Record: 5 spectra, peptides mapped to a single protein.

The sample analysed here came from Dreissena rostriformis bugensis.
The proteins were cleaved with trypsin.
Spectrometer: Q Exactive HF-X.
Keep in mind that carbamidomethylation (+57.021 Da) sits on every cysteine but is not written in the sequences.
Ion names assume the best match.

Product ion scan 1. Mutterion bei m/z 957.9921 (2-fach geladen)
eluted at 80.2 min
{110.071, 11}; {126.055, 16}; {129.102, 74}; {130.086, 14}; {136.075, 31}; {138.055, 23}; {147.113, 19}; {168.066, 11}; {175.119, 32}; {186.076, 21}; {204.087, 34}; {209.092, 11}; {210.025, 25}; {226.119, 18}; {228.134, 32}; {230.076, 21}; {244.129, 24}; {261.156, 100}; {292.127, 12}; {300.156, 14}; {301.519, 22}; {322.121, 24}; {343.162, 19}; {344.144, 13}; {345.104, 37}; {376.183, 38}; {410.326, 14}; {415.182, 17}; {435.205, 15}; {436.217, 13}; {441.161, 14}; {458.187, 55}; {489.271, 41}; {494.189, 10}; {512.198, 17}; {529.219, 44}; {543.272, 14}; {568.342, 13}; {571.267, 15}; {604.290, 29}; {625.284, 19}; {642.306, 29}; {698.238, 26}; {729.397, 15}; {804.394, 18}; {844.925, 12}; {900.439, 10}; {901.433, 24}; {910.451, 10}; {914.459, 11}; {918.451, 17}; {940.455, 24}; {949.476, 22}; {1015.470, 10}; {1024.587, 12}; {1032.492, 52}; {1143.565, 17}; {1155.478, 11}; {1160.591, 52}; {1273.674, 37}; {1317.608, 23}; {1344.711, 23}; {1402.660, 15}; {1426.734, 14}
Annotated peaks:
  147.113 y1
  261.156 y2
  376.183 y3
  489.271 y4
  604.290 y5
  804.394 y7
  918.451 y8
  1032.492 y9
  1160.591 y10
  1273.674 y11
  1344.711 y12
  729.397 y13 2+
  901.433 y16 2+
  228.134 b2
  343.162 b3
  458.187 b4
  571.267 b5
  642.306 b6
  1426.734 b13
  129.102 y1-H2O
  130.086 y1-NH3
  244.129 y2-NH3
  900.439 y8-H2O
  1015.470 y9-NH3
  1143.565 y10-NH3
  441.161 b4-NH3
  625.284 b6-NH3
  543.272 a5
  949.476 precursor-NH3 2+
  230.076 int(ND)
  300.156 int(DLA)
  344.144 int(DDL)
  345.104 int(NDD)
  415.182 int(DDLA)
Leading candidate: INDDLALKNNSLDLDNK
ID confidence: 0.99
Other contenders: -

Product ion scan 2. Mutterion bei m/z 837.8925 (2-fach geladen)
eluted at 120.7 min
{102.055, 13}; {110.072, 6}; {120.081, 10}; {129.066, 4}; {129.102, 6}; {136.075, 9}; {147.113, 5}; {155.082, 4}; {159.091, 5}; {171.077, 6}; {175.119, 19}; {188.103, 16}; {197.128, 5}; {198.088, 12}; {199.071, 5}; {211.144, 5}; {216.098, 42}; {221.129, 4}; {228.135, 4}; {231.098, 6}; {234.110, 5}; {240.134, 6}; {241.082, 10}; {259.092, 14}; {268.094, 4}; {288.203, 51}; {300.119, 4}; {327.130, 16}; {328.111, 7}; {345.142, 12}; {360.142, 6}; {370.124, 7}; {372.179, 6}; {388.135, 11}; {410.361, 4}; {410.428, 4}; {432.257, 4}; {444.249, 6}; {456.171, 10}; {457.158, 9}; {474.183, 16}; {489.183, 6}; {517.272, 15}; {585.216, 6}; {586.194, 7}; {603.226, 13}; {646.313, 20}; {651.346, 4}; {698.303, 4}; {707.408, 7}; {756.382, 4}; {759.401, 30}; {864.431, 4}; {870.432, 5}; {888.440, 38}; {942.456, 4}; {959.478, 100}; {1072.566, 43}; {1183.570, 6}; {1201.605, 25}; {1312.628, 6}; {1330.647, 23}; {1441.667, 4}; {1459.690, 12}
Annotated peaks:
  175.119 y1
  288.203 y2
  517.272 y4
  646.313 y5
  759.401 y6
  888.440 y7
  959.478 y8
  1072.566 y9
  1201.605 y10
  1330.647 y11
  1459.690 y12
  216.098 b2
  345.142 b3
  474.183 b4
  603.226 b5
  870.432 y7-H2O
  942.456 y8-NH3
  1312.628 y11-H2O
  1441.667 y12-H2O
  198.088 b2-H2O
  199.071 b2-NH3
  327.130 b3-H2O
  328.111 b3-NH3
  456.171 b4-H2O
  457.158 b4-NH3
  585.216 b5-H2O
  586.194 b5-NH3
  698.303 b6-H2O
  188.103 a2
  231.098 int(TE)
  241.082 int(EE-H2O)
  259.092 int(EE)
  360.142 int(TEE)
  370.124 int(EEE-H2O)
  372.179 int(EEI)
  388.135 int(EEE)
  489.183 int(TEEE)
  102.055 immonium E
Leading candidate: NTEEEIAELENDIR
ID confidence: 0.99
Other contenders: -

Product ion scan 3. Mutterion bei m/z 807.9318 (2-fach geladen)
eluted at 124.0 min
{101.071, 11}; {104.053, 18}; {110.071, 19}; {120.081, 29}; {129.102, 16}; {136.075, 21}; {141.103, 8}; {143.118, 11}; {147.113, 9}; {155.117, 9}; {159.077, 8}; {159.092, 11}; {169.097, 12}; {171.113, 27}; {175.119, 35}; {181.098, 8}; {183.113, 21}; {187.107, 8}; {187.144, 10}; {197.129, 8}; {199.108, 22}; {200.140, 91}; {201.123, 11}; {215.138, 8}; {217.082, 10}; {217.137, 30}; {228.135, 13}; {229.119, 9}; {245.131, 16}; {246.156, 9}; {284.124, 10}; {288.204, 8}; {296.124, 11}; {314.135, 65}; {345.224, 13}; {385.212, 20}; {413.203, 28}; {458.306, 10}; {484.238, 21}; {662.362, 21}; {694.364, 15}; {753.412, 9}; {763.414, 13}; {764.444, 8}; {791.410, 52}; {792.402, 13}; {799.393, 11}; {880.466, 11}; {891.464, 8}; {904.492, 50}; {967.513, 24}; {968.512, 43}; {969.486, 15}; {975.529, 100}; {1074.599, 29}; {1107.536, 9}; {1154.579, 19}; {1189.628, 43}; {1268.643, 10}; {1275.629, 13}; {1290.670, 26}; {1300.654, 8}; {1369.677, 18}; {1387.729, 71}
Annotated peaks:
  175.119 y1
  288.204 y2
  662.362 y5
  791.410 y6
  904.492 y7
  975.529 y8
  1074.599 y9
  1189.628 y10
  1290.670 y11
  1387.729 y12
  694.364 y12 2+
  228.135 b2
  200.140 a2
  143.118 int(VA-CO)
  171.113 int(VA)
  181.098 int(PT-H2O)
  187.144 int(LT-CO)
  197.129 int(LT-H2O)
  199.108 int(PT)
  215.138 int(LT)
  217.082 int(TD)
  296.124 int(PTD-H2O)
  314.135 int(PTD)
  413.203 int(PTDV)
  484.238 int(PTDVA)
Leading candidate: NLPTDVAIECLTLR
ID confidence: 0.99
Other contenders: -

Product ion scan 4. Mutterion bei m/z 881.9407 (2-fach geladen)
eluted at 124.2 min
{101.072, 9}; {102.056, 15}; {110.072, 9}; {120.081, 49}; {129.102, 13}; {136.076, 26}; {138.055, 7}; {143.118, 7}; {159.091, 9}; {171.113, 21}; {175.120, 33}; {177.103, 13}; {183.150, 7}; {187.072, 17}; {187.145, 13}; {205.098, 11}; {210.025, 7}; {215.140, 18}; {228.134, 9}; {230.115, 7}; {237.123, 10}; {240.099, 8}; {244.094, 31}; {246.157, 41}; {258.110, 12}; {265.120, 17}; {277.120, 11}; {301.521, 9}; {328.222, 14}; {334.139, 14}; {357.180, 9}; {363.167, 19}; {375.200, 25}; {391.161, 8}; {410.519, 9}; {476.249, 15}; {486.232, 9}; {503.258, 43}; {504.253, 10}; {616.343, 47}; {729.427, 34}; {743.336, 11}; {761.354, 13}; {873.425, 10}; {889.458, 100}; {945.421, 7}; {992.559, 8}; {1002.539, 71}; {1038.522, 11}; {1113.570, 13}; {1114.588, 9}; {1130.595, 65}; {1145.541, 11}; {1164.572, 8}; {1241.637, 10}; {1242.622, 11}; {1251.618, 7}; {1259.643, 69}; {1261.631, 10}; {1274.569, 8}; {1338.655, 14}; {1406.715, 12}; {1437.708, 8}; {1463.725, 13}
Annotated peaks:
  175.120 y1
  246.157 y2
  375.200 y3
  503.258 y4
  616.343 y5
  729.427 y6
  889.458 y7
  1002.539 y8
  1130.595 y9
  1259.643 y10
  1406.715 y11
  1463.725 y12
  171.113 b2
  357.180 b4
  761.354 b7
  1113.570 y9-NH3
  1241.637 y10-H2O
  486.232 b5-H2O
  743.336 b7-H2O
  1242.622 b11-H2O
  143.118 a2
  873.425 precursor-NH3 2+
  177.103 int(GF-CO)
  187.072 int(GE)
  205.098 int(GF)
  230.115 int(EQ-CO)
  240.099 int(EQ-H2O)
  244.094 int(GEG)
  258.110 int(EQ)
  277.120 int(FE)
  334.139 int(EGF)
  391.161 int(GEGF)
  101.072 immonium Q
  102.056 immonium E
  120.081 immonium F
Leading candidate: IGEGFEQLCLLQEAR
ID confidence: 0.99
Other contenders: -

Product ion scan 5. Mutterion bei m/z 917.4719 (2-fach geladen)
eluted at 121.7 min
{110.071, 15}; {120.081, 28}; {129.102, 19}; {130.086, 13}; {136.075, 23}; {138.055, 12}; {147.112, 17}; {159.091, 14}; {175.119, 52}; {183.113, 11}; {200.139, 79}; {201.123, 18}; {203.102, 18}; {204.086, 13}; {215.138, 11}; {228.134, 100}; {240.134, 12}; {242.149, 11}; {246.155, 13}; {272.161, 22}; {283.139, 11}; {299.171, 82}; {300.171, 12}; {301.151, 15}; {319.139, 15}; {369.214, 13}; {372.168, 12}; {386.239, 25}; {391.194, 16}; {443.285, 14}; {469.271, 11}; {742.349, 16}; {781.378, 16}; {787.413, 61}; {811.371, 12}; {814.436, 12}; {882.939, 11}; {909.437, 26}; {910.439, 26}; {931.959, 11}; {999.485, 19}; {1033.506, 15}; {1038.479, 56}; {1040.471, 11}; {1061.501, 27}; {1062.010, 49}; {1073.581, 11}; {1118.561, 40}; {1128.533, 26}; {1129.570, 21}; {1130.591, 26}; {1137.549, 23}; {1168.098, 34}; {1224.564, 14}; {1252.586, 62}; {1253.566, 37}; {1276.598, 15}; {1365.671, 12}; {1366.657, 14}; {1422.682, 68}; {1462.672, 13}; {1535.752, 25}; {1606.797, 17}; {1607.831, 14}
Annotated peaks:
  175.119 y1
  391.194 y3
  781.378 y6
  909.437 y7
  1038.479 y8
  1137.549 y9
  1252.586 y10
  1365.671 y11
  1422.682 y12
  1535.752 y13
  1606.797 y14
  228.134 b2
  299.171 b3
  469.271 b5
  200.139 a2
  215.138 int(LT)
  242.149 int(ALG)
  136.075 immonium Y
  910.439 y7 13C
Leading candidate: NIALGIDVEQYNLTDR
ID confidence: 0.99
Other contenders: -

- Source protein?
  Tektin (DPMN_082894, A0A9D3Y8C2, Dreissena polymorpha).

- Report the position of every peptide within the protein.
  NLPTDVAIECLTLR (106-119), IGEGFEQLCLLQEAR (154-168), NIALGIDVEQYNLTDR (179-194), NTEEEIAELENDIR (284-297), INDDLALKNNSLDLDNK (372-388).

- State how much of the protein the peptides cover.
  Covered residues: 76/422 (18%).